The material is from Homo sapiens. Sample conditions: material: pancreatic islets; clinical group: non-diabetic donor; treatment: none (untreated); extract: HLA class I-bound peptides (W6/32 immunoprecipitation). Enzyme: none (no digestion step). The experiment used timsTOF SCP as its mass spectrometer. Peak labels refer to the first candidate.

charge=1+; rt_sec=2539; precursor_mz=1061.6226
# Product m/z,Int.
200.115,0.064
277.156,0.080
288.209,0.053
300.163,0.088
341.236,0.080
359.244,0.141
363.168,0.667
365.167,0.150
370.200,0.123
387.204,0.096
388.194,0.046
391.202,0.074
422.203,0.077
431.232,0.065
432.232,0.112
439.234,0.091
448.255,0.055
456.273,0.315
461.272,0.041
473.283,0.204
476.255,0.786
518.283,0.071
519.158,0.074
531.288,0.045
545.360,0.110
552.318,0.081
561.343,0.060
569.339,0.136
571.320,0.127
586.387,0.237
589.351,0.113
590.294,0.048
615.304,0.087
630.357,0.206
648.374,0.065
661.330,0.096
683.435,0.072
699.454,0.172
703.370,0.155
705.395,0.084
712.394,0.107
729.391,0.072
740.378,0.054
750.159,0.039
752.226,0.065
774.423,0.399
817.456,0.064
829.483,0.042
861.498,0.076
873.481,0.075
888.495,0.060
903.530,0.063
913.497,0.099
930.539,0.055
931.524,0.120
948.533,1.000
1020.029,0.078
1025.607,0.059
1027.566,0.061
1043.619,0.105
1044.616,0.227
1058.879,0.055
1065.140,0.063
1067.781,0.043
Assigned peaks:
m/z 288.209: y(2) +RL
m/z 359.244: y(3) +A
m/z 473.283: y(4) +N
m/z 586.387: y(5) +I
m/z 699.454: y(6) +L
m/z 363.168: b(3) +AQY
m/z 476.255: b(4) +L
m/z 589.351: b(5) +I
m/z 703.370: b(6) +N
m/z 774.423: b(7) +A
m/z 930.539: b(8) +R
m/z 341.236: y(3)-H2O
m/z 456.273: y(4)-NH3
m/z 569.339: y(5)-NH3
m/z 571.320: b(5)-H2O
m/z 913.497: b(8)-NH3
m/z 448.255: a(4)
m/z 561.343: a(5)
m/z 1043.619: precursor-H2O
m/z 1044.616: precursor-NH3
m/z 277.156: internal YL
Best candidate: AQYLINARL
Est. probability: 99%
Formula: C48H80N14O13; Error: +11.7 ppm; Cleavages seen: 6 of 8; Order taken from the database: A1-Y3